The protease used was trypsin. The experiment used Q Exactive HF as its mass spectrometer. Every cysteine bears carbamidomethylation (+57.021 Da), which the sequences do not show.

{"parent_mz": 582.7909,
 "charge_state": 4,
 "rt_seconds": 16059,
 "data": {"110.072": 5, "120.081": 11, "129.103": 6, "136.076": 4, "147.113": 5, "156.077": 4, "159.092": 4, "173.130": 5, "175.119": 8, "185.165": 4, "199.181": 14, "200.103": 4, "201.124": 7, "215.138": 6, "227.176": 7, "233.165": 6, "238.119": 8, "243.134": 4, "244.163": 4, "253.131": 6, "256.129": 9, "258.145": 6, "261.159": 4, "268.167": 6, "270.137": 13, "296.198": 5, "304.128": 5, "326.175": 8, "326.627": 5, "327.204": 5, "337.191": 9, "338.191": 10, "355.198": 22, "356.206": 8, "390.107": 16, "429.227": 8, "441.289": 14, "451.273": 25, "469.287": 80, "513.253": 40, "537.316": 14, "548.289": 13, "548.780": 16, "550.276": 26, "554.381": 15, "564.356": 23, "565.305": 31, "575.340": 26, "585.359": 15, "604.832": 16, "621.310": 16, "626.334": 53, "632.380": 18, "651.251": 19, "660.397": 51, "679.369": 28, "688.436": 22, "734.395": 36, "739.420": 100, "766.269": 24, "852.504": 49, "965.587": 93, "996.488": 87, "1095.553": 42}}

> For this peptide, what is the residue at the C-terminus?
Lysine [K].

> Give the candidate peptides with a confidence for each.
{"LFCDDDQIIIVDFLAHHEK": "99%"}

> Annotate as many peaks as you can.
147.113: y1 | 550.276: y4 | 621.310: y5 | 734.395: y6 | 996.488: y8 | 1095.553: y9 | 548.289: y9++ | 604.832: y10++ | 261.159: b2 | 651.251: b5 | 766.269: b6 | 129.103: y1-H2O | 258.145: y2-H2O | 233.165: a2 | 110.072: imm H | 120.081: imm F

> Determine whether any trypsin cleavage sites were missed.
No missed cleavages.

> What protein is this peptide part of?
General transcription factor IIE polypeptide 1 GTF2E1 (TGVEG_231010, A0A125YZD4, Toxoplasma gondii), residues 74 to 92 (shared; other genes: 1).